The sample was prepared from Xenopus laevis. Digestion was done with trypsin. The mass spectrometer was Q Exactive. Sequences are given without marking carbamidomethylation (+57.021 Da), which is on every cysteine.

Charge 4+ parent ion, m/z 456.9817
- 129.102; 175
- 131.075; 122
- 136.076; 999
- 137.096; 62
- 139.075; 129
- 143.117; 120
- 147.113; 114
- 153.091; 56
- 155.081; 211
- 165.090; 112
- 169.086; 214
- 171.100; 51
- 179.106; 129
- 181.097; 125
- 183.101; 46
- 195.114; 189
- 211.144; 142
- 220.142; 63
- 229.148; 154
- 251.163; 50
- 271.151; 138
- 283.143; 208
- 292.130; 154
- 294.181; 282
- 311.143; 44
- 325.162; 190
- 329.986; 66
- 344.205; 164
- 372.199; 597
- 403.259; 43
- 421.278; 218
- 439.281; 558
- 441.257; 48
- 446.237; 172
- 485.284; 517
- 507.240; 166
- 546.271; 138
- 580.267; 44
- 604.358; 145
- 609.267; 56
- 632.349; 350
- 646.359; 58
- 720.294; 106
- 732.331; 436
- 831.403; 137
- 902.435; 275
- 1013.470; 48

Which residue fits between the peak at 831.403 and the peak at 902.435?
They sit 71.032 apart, and that matches alanine (A) (residue mass 71.037).

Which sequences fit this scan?
RNTIFYQAVGEHDFK
Match confidence: firm, 99%
Competing matches: -

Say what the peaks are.
136.076: imm(Y) | 372.199: b(3) | 485.284: b(4) | 732.331: y(6) | 632.349: b(5) | 294.181: y(2) | 902.435: y(8) | 129.102: y(1)-H2O | 507.240: y(9)-NH3²⁺ | 344.205: a(3) | 292.130: internal-YQ | 604.358: a(5) | 271.151: b(2) | 546.271: y(4) | 831.403: y(7) | 147.113: y(1) | 1013.470: y(9)-NH3

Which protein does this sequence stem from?
Vitellogenin-A2 (P18709), residues 1014 to 1028; the same sequence is also encoded elsewhere (other genes: 1).

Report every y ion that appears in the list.
y1, y2, y4, y6, y7 and y8.